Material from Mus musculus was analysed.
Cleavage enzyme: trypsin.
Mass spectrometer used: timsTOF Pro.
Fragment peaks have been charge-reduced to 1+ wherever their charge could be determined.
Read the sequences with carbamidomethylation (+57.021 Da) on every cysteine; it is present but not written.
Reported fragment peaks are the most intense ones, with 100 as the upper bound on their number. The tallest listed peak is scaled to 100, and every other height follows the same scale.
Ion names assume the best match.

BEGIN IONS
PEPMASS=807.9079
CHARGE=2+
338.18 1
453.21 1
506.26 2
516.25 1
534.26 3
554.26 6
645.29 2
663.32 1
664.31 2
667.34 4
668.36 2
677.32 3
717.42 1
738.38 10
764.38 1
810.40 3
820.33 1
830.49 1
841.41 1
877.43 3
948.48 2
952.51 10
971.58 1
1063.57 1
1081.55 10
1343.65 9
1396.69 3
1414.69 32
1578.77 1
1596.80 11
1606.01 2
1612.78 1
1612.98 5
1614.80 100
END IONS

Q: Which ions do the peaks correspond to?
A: {"338.18": "y2 +YR", "453.21": "y3 +D", "554.26": "y4 +T", "667.34": "y5 +L", "738.38": "y6 +A", "952.51": "y7 +K(hib)", "1081.55": "y8 +E", "1343.65": "y10 +DF", "1414.69": "y11 +A", "534.26": "b5", "877.43": "b7 +EK(hib)", "1396.69": "y11-H2O", "645.29": "b6-H2O", "1614.80": "p"}

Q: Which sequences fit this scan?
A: SLADFEK(hib)ALTDYR (confidence 90%)

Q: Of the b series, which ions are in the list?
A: b5 and b7.